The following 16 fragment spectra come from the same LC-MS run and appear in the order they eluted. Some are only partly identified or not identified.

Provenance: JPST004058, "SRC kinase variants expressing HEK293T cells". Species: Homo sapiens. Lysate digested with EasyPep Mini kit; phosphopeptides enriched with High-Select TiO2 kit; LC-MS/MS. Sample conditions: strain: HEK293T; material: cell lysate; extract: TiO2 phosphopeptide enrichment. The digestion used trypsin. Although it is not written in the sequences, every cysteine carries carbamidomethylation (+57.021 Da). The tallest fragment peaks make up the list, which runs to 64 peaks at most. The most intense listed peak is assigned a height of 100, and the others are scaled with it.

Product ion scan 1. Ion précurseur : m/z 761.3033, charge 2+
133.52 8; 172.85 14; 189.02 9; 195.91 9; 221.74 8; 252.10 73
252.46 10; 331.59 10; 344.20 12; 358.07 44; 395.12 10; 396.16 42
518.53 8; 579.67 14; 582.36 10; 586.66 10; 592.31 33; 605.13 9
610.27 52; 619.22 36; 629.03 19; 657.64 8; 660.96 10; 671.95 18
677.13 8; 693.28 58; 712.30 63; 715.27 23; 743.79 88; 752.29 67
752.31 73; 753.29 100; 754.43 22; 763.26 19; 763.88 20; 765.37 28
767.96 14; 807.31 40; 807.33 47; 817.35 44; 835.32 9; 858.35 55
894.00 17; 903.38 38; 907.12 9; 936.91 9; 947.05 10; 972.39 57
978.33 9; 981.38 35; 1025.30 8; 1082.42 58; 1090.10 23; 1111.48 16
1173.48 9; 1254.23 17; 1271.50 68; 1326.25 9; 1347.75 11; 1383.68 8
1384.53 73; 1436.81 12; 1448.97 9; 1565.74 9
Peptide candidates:
1. HNSTTSSTSSGGY[Phospho]R [90%]
Monoisotopic mass: 1520.5893 Da
Matched intensity: 26%
Species: Homo sapiens
Measured neutral mass: 1520.592 Da
Annotated peaks: {"619.22": "y5", "807.31": "y7", "981.38": "y9", "1082.42": "y10", "1384.53": "y13", "903.38": "b9", "972.39": "b10-18", "712.30": "precursor-98^2", "752.29": "precursor-18^2"}

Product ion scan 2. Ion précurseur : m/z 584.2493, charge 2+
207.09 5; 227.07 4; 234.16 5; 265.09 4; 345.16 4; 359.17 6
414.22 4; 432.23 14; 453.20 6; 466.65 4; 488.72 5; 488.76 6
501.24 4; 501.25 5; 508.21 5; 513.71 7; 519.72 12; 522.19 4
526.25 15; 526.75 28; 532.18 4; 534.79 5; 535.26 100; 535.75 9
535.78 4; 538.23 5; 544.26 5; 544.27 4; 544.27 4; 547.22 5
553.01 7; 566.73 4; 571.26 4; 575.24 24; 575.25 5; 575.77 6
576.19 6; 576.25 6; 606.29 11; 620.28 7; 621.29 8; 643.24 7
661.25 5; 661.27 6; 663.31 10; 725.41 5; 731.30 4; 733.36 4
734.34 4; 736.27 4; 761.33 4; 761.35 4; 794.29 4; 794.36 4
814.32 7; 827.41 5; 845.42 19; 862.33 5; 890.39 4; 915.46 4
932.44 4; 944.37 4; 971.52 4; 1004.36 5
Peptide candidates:
1. HSLS[Phospho]GSSPGMK [70%]
2. HS[Phospho]LSGSSPGMK [20%]
3. HSLSGSS[Phospho]PGMK [5%]
Species: Homo sapiens
Measured neutral mass: 1166.484 Da
Annotated peaks (first sequence): {"432.23": "y4", "606.29": "y6", "663.31": "y7", "736.27": "b7", "414.22": "y4-18", "501.25": "y5-18", "845.42": "y9-98", "932.44": "y10-98", "535.26": "precursor-98^2", "575.24": "precursor-18^2"}

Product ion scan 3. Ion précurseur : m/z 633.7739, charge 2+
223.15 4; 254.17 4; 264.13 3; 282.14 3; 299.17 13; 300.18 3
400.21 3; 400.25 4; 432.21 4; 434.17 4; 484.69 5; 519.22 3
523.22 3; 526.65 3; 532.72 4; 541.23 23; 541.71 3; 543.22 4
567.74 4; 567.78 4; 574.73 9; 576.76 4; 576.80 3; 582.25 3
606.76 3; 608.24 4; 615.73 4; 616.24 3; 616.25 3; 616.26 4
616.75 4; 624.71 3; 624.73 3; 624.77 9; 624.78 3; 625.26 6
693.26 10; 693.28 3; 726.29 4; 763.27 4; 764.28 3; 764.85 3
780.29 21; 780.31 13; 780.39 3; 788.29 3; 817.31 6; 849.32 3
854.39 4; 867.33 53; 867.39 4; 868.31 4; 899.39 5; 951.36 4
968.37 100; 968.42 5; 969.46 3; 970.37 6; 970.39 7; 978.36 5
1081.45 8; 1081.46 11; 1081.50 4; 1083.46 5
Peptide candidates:
1. NAITSSY[Phospho]SSTR [99%]
Monoisotopic mass: 1265.5289 Da
Matched intensity: 61%
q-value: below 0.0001
Measured neutral mass: 1265.533 Da
Annotated peaks: {"693.26": "y5", "780.29": "y6", "867.33": "y7", "434.17": "y7^2", "968.37": "y8", "484.69": "y8^2", "1081.46": "y9", "541.23": "y9^2", "576.76": "y10^2", "299.17": "b3", "400.21": "b4", "817.31": "b7", "432.21": "y4-18", "763.27": "y6-17", "849.32": "y7-18", "532.72": "y9-17^2", "567.74": "y10-18^2", "282.14": "b3-17", "624.77": "precursor-18^2", "625.26": "precursor-17^2"}

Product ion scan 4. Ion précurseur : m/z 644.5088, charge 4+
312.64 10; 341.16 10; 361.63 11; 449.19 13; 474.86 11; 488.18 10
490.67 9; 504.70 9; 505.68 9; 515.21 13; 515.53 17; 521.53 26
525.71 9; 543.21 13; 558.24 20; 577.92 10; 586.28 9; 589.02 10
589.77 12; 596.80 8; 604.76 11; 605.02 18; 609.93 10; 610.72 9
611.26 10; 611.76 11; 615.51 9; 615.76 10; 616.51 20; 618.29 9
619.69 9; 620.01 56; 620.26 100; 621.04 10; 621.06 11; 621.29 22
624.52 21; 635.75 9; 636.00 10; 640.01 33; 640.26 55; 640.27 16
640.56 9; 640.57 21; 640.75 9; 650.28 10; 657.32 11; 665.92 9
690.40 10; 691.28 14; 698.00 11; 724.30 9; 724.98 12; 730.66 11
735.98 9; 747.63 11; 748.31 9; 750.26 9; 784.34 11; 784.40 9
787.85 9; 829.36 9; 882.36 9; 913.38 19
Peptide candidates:
1. RDS[Phospho]SSHEETGASHTLY[Phospho]GHGVCK [35%]
2. RDSS[Phospho]SHEETGASHTLY[Phospho]GHGVCK [15%]
3. RDS[Phospho]SSHEETGAS[Phospho]HTLYGHGVCK [10%]
4. RDSSS[Phospho]HEETGASHTLY[Phospho]GHGVCK [10%]
Measured neutral mass: 2574.006 Da
Annotated peaks (first sequence): {"657.32": "y6", "784.34": "y14^2", "913.38": "y16^2", "750.26": "b6", "521.53": "b14^3", "341.16": "b3-98", "515.21": "b5-98", "610.72": "b11-17^2", "620.01": "precursor-98^4", "640.01": "precursor-18^4", "640.26": "precursor-17^4", "620.26": "precursor-98^4 isotope"}

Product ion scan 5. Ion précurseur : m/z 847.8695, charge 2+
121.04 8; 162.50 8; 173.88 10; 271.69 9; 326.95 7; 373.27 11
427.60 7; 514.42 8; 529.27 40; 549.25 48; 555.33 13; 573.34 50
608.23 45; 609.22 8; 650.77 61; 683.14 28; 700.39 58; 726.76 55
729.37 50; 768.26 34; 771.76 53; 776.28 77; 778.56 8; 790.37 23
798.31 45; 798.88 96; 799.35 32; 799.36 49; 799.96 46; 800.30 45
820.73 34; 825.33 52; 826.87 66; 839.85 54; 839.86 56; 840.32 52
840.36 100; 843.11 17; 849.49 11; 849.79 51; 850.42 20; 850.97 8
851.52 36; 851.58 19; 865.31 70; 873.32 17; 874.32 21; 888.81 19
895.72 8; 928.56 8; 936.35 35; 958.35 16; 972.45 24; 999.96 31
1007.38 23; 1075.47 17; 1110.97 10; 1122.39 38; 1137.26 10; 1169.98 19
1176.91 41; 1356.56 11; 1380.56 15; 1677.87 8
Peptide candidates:
1. TNYNDRY[Phospho]DEIRR [80%]
2. TNY[Phospho]NDRYDEIRR [10%]
Species: Homo sapiens
Measured neutral mass: 1693.724 Da
Annotated peaks (first sequence): {"573.34": "y4", "608.23": "b5", "1007.38": "b7", "1122.39": "b8", "555.33": "y4-18", "798.88": "precursor-98^2"}

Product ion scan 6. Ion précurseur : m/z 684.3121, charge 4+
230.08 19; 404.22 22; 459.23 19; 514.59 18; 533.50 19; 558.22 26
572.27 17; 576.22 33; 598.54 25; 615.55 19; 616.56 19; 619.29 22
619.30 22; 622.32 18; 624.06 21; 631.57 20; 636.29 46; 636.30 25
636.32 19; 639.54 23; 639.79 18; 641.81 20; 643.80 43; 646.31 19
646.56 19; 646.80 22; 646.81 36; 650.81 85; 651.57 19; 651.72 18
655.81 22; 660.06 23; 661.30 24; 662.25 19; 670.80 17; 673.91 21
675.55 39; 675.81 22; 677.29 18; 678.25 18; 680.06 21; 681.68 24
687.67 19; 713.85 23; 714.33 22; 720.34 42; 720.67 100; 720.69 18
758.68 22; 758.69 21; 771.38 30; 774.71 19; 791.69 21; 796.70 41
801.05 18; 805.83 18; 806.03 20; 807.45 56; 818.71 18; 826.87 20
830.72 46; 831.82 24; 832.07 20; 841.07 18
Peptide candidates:
1. GSTTNDPPKQS[Phospho]PGSTS[Phospho]PKPPHTLSR [45%]
2. GSTTNDPPKQS[Phospho]PGS[Phospho]TSPKPPHTLSR [15%]
3. GSTTNDPPKQS[Phospho]PGST[Phospho]SPKPPHTLSR [10%]
4. GSTTNDPPKQSPGST[Phospho]S[Phospho]PKPPHTLSR [10%]
Measured neutral mass: 2733.219 Da
Annotated peaks (first sequence): {"807.45": "y7", "404.22": "y7^2", "650.81": "y11^2", "771.38": "y14^2", "514.59": "y14^3", "720.34": "y19^3", "758.69": "y20^3", "796.70": "y21^3", "576.22": "b6", "641.81": "y11-18^2", "713.85": "y13-18^2", "714.33": "y13-17^2", "558.22": "b6-18", "680.06": "precursor-17^4", "720.67": "y19^3 isotope"}

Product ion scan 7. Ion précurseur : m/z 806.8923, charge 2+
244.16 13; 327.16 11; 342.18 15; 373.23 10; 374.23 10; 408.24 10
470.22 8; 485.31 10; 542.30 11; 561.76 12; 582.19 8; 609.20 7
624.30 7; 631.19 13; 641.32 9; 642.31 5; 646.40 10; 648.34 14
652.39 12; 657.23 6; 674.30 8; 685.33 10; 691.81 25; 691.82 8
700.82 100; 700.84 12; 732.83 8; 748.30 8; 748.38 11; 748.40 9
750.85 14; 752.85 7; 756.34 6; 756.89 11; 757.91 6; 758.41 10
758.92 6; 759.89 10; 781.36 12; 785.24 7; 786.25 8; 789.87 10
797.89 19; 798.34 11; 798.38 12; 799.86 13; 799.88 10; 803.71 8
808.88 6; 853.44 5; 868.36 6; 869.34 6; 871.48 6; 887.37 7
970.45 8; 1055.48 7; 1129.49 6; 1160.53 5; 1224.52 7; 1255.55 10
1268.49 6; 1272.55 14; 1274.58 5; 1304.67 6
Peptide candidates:
1. LVQNSTY[Phospho]QNIQPK [90%]
Monoisotopic mass: 1611.7658 Da
Matched intensity: 37%
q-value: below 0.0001
Species: Homo sapiens
Measured neutral mass: 1611.770 Da
Annotated peaks: {"485.31": "y4", "970.45": "y7", "1272.55": "y10", "700.82": "y11^2", "542.30": "b5", "1255.55": "y10-17", "691.81": "y11-18^2", "868.36": "b7-18", "869.34": "b7-17", "1224.52": "b10-17", "757.91": "precursor-98^2", "797.89": "precursor-18^2", "798.38": "precursor-17^2", "342.18": "int VQN", "758.41": "precursor-98^2 isotope"}

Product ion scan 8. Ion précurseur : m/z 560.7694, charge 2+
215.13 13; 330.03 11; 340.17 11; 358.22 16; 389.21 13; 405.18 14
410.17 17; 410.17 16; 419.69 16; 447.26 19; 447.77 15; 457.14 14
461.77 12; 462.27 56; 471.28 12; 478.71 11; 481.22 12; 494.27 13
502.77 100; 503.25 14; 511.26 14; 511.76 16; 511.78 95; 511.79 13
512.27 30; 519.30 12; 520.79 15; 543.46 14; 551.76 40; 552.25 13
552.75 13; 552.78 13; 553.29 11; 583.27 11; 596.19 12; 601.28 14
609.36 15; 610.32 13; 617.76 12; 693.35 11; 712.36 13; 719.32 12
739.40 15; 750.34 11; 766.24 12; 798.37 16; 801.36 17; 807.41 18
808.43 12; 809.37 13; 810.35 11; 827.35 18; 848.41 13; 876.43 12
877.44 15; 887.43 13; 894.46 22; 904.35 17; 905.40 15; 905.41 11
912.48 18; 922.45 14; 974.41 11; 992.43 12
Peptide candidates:
1. KSS[Phospho]ETLTFK [75%]
2. KS[Phospho]SETLTFK [10%]
3. KSSET[Phospho]LTFK [10%]
Species: Homo sapiens
Measured neutral mass: 1119.524 Da
Annotated peaks (first sequence): {"609.36": "y5", "905.40": "y7", "992.43": "y8", "827.35": "b7", "974.41": "b8", "807.41": "y7-98", "894.46": "y8-98", "596.19": "b5-17", "405.18": "b7-18^2", "876.43": "b8-98", "478.71": "b8-18^2", "511.78": "precursor-98^2", "551.76": "precursor-18^2", "552.25": "precursor-17^2", "552.75": "precursor-17^2 isotope"}

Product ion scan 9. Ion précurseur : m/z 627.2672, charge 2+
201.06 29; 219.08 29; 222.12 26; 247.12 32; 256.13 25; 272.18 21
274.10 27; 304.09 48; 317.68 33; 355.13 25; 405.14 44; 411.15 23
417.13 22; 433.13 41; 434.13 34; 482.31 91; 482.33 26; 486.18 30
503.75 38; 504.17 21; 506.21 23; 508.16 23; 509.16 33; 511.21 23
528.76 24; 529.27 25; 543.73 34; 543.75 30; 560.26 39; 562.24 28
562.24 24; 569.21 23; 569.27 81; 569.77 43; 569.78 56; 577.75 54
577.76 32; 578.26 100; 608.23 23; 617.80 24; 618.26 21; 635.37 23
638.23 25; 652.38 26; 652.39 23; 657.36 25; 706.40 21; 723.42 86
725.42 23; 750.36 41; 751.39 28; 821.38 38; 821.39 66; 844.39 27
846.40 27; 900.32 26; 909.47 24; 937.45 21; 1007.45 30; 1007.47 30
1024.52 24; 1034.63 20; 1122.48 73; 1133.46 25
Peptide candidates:
1. MDGEATS[Phospho]PLPR [90%]
2. MDGEAT[Phospho]SPLPR [10%]
Monoisotopic mass: 1252.5159 Da
Matched intensity: 31%
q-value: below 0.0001
Species: Homo sapiens
Measured neutral mass: 1252.520 Da
Annotated peaks (first sequence): {"482.31": "y4", "750.36": "y6", "821.39": "y7", "1007.45": "y9", "1122.48": "y10", "304.09": "b3", "433.13": "b4", "504.17": "b5", "652.38": "y6-98", "723.42": "y7-98", "909.47": "y9-98", "1024.52": "y10-98", "219.08": "a2", "405.14": "a4", "618.26": "precursor-18^2"}

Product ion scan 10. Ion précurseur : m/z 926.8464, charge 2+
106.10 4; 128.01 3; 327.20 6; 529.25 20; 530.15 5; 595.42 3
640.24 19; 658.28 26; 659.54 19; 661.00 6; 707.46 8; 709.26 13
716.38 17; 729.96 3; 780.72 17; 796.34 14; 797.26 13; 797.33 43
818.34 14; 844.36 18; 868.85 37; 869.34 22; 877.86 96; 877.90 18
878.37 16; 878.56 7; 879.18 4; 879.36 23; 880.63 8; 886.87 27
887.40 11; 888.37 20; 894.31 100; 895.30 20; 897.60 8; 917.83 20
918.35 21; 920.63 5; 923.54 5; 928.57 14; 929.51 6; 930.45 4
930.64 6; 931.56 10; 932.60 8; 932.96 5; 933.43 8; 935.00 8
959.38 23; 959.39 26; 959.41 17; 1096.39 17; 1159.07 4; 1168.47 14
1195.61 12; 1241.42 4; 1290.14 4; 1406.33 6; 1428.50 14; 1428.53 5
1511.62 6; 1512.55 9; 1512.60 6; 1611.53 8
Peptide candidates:
1. NREEEWDPEY[Phospho]T[Phospho]PK [90%]
Monoisotopic mass: 1851.6754 Da
Matched intensity: 36%
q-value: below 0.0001
Species: Homo sapiens
Measured neutral mass: 1851.678 Da
Annotated peaks: {"797.26": "y5", "894.31": "y6", "658.28": "b5", "844.36": "b6", "959.38": "b7", "1428.53": "b10", "327.20": "y3-98", "796.34": "y6-98", "1168.47": "b9-17", "877.86": "precursor-98^2", "917.83": "precursor-18^2", "918.35": "precursor-17^2"}

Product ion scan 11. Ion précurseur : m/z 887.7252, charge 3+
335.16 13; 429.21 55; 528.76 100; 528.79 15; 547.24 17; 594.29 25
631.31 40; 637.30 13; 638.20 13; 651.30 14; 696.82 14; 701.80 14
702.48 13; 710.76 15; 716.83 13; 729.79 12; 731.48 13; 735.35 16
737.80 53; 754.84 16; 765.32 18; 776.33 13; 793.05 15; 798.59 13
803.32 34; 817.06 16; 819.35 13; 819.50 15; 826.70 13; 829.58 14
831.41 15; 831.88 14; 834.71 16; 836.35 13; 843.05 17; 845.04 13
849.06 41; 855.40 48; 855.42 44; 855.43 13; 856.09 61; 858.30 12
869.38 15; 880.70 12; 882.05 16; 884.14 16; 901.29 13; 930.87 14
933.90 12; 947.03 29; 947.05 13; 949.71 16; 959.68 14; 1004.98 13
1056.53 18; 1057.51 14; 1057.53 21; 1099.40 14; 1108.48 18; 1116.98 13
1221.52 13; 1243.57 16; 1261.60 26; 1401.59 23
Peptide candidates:
1. QQAAYY[Phospho]AQTSPQGMPQHPPAPQGQ [35%]
2. QQAAY[Phospho]YAQTSPQGMPQHPPAPQGQ [25%]
Measured neutral mass: 2660.154 Da
Annotated peaks (first sequence): {"429.21": "y4", "831.41": "y8", "1056.53": "y10", "528.76": "y10^2", "594.29": "y11^2", "735.35": "y14^2", "845.04": "y23^3", "1116.98": "b20^2", "1108.48": "b20-17^2", "882.05": "precursor-17^3", "1057.53": "y10 isotope"}

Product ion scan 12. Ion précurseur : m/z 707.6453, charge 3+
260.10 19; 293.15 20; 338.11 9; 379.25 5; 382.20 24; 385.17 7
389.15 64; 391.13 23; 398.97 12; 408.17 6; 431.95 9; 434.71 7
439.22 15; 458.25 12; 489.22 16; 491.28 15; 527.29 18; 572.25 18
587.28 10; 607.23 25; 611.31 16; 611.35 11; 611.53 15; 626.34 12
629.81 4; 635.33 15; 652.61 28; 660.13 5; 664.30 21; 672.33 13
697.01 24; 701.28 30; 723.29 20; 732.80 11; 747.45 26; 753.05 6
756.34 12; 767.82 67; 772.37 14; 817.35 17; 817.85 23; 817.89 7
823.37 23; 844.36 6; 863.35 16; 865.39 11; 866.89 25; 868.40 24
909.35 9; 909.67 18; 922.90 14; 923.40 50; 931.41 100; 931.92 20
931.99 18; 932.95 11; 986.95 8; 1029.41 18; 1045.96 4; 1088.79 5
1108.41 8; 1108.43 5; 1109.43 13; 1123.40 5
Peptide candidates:
1. MQEVVANLQY[Phospho]DDGSGMKR [99%]
Monoisotopic mass: 2119.9068 Da
Matched intensity: 37%
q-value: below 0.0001
Species: Homo sapiens
Measured neutral mass: 2119.914 Da
Annotated peaks: {"491.28": "y4", "635.33": "y6", "865.39": "y8", "1108.41": "y9", "767.82": "y13^2", "817.35": "y14^2", "866.89": "y15^2", "931.41": "y16^2", "260.10": "b2", "389.15": "b3", "587.28": "b5", "772.37": "b7", "723.29": "y12-18^2", "922.90": "y16-17^2", "817.85": "y14^2 isotope"}

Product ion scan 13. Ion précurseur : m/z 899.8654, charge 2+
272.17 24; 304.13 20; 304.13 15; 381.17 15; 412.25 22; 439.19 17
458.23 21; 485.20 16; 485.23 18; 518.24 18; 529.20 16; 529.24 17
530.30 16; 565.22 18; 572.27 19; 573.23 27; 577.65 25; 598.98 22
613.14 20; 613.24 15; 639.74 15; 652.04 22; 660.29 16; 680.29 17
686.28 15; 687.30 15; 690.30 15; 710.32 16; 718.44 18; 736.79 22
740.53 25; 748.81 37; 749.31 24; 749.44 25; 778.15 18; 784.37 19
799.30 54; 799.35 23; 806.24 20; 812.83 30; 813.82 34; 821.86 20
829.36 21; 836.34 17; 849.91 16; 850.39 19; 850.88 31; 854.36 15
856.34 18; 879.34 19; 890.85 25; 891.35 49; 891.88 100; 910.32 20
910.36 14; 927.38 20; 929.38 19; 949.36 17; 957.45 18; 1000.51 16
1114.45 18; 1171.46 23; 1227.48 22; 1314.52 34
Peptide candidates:
1. SSFYSGGWQEGSSS[Phospho]PR [60%]
2. SSFYSGGWQEGS[Phospho]SSPR [15%]
3. SSFYSGGWQEGSS[Phospho]SPR [10%]
Species: Homo sapiens
Measured neutral mass: 1797.716 Da
Annotated peaks (first sequence): {"613.24": "y5", "799.30": "y7", "1227.48": "y11", "1314.52": "y12", "812.83": "y14^2", "856.34": "y15^2", "485.20": "b4", "686.28": "b7", "572.27": "y6-98", "910.32": "y8-17", "690.30": "y13-98^2", "304.13": "b3-18", "854.36": "b8-18", "850.88": "precursor-98^2", "890.85": "precursor-18^2", "891.35": "precursor-17^2"}

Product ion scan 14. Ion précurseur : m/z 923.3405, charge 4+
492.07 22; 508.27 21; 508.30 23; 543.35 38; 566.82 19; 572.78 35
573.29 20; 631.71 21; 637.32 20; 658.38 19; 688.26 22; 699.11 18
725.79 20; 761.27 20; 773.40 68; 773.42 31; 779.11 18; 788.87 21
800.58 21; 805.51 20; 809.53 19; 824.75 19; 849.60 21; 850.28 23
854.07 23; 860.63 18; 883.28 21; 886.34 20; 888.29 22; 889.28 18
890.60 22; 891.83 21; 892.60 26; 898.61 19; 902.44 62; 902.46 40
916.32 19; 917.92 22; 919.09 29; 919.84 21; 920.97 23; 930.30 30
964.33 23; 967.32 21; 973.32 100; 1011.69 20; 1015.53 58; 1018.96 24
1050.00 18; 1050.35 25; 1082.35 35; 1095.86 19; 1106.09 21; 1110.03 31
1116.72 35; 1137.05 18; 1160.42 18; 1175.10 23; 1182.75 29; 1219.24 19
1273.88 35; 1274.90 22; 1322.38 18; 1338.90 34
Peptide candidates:
1. VDEEDS[Phospho]DEESHHDEMS[Phospho]EQEEELEDDPTVVK [35%]
2. VDEEDSDEES[Phospho]HHDEMS[Phospho]EQEEELEDDPTVVK [25%]
3. VDEEDS[Phospho]DEES[Phospho]HHDEMSEQEEELEDDPTVVK [25%]
Species: Homo sapiens
Measured neutral mass: 3689.333 Da
Annotated peaks (first sequence): {"543.35": "y5", "658.38": "y6", "773.40": "y7", "902.44": "y8", "1015.53": "y9", "508.27": "y9^2", "572.78": "y10^2", "637.32": "y11^2", "1273.88": "b20^2", "849.60": "b20^3", "892.60": "b21^3", "930.30": "b22^3", "973.32": "b23^3", "1050.00": "b25^3", "1082.35": "b26^3", "967.32": "b16-98^2", "1095.86": "b18-98^2", "919.09": "precursor-17^4"}

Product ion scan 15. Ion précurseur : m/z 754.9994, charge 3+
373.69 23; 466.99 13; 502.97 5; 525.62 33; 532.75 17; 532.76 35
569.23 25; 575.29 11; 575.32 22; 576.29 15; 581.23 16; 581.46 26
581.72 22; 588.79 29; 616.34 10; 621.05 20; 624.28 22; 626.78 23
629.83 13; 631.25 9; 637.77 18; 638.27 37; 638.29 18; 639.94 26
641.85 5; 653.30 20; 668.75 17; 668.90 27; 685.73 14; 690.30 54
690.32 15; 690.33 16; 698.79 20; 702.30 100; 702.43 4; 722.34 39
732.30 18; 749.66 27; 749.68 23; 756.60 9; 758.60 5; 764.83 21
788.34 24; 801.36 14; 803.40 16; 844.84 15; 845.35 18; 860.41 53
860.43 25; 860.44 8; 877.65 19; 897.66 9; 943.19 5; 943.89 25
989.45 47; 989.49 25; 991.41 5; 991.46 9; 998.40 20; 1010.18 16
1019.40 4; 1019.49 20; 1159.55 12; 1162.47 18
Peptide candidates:
1. RISHSLY[Phospho]S[Phospho]GIEGLDESPSR [25%]
2. RISHS[Phospho]LY[Phospho]SGIEGLDESPSR [25%]
3. RIS[Phospho]HSLY[Phospho]SGIEGLDESPSR [25%]
Measured neutral mass: 2261.976 Da
Annotated peaks (first sequence): {"575.29": "y5", "690.30": "y6", "803.40": "y7", "860.41": "y8", "989.45": "y9", "1159.55": "y11", "581.23": "b9^2", "637.77": "b10^2", "702.30": "b11^2", "844.84": "b14^2", "588.79": "b10-98^2", "653.30": "b11-98^2", "943.89": "b16-18^2", "722.34": "precursor-98^3", "845.35": "b14^2 isotope"}

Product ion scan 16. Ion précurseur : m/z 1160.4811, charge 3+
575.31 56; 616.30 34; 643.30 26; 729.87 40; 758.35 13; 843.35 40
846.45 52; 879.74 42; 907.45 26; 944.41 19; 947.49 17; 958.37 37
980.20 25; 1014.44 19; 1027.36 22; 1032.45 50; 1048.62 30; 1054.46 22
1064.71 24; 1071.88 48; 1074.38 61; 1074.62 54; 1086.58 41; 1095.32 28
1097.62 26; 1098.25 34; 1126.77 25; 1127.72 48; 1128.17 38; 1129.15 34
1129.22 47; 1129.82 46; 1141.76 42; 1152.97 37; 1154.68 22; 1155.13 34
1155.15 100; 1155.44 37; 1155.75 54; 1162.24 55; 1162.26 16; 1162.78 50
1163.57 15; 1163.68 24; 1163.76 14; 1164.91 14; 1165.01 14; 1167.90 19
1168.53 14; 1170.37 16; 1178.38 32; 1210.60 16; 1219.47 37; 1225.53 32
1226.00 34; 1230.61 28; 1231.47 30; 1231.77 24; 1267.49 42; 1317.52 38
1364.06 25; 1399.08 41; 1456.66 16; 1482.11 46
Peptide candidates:
1. DHGFEVASTS[Phospho]PEDESPGSNPEPDATPFQEGLR [45%]
2. DHGFEVASTSPEDES[Phospho]PGSNPEPDATPFQEGLR [10%]
Measured neutral mass: 3478.421 Da
Annotated peaks (first sequence): {"846.45": "y7", "947.49": "y8", "1230.61": "y11", "944.41": "b9", "1231.47": "b23^2", "1317.52": "b25^2"}